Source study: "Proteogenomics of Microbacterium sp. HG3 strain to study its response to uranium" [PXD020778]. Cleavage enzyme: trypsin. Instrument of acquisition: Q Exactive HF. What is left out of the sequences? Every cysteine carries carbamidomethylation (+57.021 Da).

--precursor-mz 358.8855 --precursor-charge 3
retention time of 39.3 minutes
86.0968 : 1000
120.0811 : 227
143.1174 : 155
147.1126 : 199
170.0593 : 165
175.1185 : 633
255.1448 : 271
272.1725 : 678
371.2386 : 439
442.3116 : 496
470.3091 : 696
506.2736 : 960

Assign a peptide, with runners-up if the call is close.
RITVVSFPR
ID confidence: firm, 99%

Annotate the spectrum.
86.0968: immonium L/I
120.0811: immonium F
175.1185: y1
255.1448: y2-NH3
272.1725: y2
371.2386: b3
442.3116: a4
470.3091: b4
506.2736: y4